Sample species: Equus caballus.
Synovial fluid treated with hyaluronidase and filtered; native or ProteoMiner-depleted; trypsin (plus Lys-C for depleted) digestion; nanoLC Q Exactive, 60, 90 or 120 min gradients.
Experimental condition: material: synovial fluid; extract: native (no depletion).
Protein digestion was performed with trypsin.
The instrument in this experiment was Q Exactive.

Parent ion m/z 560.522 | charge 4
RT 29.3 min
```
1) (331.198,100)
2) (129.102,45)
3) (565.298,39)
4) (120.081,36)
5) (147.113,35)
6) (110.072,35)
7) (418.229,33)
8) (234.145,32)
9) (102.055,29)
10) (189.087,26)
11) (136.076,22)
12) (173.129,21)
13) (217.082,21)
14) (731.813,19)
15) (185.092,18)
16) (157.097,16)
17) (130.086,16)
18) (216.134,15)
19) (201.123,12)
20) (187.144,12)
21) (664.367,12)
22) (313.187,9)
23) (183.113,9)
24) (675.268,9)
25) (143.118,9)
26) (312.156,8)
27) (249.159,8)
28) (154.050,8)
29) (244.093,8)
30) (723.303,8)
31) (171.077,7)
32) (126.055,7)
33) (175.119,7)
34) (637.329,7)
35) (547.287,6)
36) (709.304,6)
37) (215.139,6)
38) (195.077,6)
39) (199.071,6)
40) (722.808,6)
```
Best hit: LSEENEEAHHTANLVFSPSK (highly likely)
Bond coverage: 8 of 19
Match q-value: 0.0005
Organism: Equus caballus
Marked peaks:
imm. E 102.06
imm. H 110.07
imm. F 120.08
y1-18 129.10
y1-17 130.09
y1 147.11
y3-18^2 157.10
a2 173.13
b2-18 183.11
internal SP 185.09
internal SE-28 189.09
internal SE-18 199.07
b2 201.12
y2-18 216.13
internal SE 217.08
y2 234.15
internal EN 244.09
b3-18 312.16
y3-18 313.19
y3 331.20
y4 418.23
y5-18 547.29
y5 565.30
y6 664.37
b13-18^2 722.81
b13-17^2 723.30
b13^2 731.81